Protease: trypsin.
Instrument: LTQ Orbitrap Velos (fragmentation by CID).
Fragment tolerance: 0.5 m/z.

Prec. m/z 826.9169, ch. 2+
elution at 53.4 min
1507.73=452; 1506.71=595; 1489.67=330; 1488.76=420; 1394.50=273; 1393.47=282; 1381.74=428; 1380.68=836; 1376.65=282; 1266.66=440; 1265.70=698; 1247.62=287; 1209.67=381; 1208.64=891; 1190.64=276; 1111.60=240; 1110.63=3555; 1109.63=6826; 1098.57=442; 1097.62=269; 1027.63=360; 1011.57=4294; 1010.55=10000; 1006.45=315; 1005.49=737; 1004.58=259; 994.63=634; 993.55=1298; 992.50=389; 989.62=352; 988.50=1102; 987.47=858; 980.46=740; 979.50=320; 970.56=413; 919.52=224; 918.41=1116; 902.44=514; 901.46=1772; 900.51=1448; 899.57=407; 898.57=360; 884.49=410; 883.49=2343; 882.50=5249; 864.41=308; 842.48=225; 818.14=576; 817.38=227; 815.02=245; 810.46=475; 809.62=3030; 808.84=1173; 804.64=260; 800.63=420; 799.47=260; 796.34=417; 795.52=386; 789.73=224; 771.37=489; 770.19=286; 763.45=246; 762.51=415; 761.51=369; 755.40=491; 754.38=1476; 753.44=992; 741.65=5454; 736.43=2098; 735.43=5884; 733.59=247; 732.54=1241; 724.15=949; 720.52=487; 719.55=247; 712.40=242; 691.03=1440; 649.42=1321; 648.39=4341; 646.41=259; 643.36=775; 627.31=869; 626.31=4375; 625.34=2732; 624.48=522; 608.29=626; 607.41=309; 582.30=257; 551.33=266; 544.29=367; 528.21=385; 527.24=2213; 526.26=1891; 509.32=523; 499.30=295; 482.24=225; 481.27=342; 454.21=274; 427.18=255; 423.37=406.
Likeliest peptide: GNTN[Deamidated]GVVQFSPQYIK (confidence 98%)
PTMs: deamidation on N4 | Theoretical neutral mass: 1651.8206 Da | Mass error: -0.8 ppm | Matched intensity: 82% | Bonds covered: 12 of 14 | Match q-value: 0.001 | Stretches of unproven order: G1-N2, Y13-I14
Assignments: 1010.55 [y8]; 1109.63 [y9]; 735.43 [y6]; 741.65 [y13++]; 882.50 [y7]; 626.31 [b7-NH3]; 648.39 [y5]; 1011.57 [y8 13C]; 1110.63 [y9 13C]; 625.34 [b7-H2O]; 883.49 [y7 13C]; 527.24 [b6-NH3]; 736.43 [y6 13C]; 526.26 [b6-H2O]; 901.46 [b9-NH3]; 754.38 [b8-NH3]; 900.51 [b9-H2O]; 691.03 [y12++]; 649.42 [y5 13C]; 993.55 [y8-NH3]; 732.54 [y13-H2O++]; 918.41 [b9]; 988.50 [b10-NH3]; 753.44 [b8-H2O]; 1208.64 [y10]; 627.31 [b7-NH3 13C]; 987.47 [b10-H2O]; 1380.68 [y12]; 643.36 [b7]; 1005.49 [b10]; 1265.70 [y11]; 994.63 [y8-NH3 13C]; 1506.71 [b14]; 902.44 [b9-NH3 13C]; 755.40 [b8-NH3 13C]; 771.37 [b8]; 1507.73 [b14 13C]; 1266.66 [y11 13C]; 1381.74 [y12 13C]; 1488.76 [b14-H2O]; 423.37 [y3]; 992.50 [y8-H2O]; 528.21 [b6-NH3 13C]; 1209.67 [y10 13C]; 544.29 [b6]; 989.62 [b10-NH3 13C]; 1006.45 [b10 13C]; 864.41 [y7-H2O]; 1247.62 [y11-H2O]; 1376.65 [b13-NH3]; 1190.64 [y10-H2O]; 551.33 [y4]; 427.18 [b5-H2O]; 919.52 [b9 13C]